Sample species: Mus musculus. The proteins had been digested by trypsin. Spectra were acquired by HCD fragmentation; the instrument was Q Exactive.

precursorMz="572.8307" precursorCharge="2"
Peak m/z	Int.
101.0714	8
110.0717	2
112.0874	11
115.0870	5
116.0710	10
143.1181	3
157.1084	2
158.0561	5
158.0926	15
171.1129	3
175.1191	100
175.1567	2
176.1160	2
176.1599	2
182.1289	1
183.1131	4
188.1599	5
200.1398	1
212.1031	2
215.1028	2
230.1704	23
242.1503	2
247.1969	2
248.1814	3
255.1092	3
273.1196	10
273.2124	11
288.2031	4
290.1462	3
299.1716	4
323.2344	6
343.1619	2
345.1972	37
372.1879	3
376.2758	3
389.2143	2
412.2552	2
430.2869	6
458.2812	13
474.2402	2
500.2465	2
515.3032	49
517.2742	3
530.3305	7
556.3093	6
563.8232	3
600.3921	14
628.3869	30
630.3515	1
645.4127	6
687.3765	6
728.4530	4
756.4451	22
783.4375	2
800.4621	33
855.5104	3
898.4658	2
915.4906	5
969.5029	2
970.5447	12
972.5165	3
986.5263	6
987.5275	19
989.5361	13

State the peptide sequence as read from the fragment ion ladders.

Charge 2+ and m/z 572.8307 put the neutral mass of the precursor at 1143.647 Da.

Starting from water plus a proton (19.018), the y series reads from the C-terminus:
y1 175.1191: +156.1013 = R
y2 290.1462: +115.0271 = D
y3 389.2143: +99.0681 = V
y4 517.2742: +128.0599 = Q
y5 630.3515: +113.0773 = L/I
y6 687.3765: +57.0250 = G
y7 800.4621: +113.0856 = L/I
What remains between the final y ion and the whole peptide (MH+)? 344.19 = D with the terminal +229.16

For the b series, read from the N-terminus and start from a proton (1.007):
b1 345.1972: +344.1899 = D with the terminal +229.16
b2 458.2812: +113.0840 = L/I
b3 515.3032: +57.0220 = G
b4 628.3869: +113.0837 = L/I
b5 756.4451: +128.0582 = Q
b6 855.5104: +99.0653 = V
b7 970.5447: +115.0343 = D
Subtracting water and the last b ion from MH+: 156.10 = R

Peptide match (+229.16)-DLGIQVDR; calc. mass 1143.645 Da. The masses do not tell L from I, so that choice is not read from the ladders.

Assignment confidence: very strong, 99%
What each peak is: 175.1191 (y1) | 515.3032 (b3) | 345.1972 (b1) | 800.4621 (y7) | 628.3869 (b4) | 230.1704 (cleaved tag) | 756.4451 (b5) | 158.0926 (y1-NH3) | 600.3921 (a4) | 458.2812 (b2) | 970.5447 (b7) | 112.0874 (imm R-NH3) | 273.1196 (y2-NH3) | 101.0714 (imm Q) | 687.3765 (y6) | 430.2869 (a2) | 299.1716 (internal-GIQ) | 728.4530 (a5) | 855.5104 (b6) | 372.1879 (y3-NH3) | 290.1462 (y2) | 143.1181 (internal-LG-CO) | 517.2742 (y4) | 171.1129 (internal-LG) | 563.8232 (precursor-H2O^2) | 157.1084 (y1-H2O) | 500.2465 (y4-NH3) | 389.2143 (y3) | 215.1028 (internal-VD) | 242.1503 (internal-IQ) | 412.2552 (internal-LGIQ) | 343.1619 (internal-QVD) | 783.4375 (y7-NH3) | 630.3515 (y5)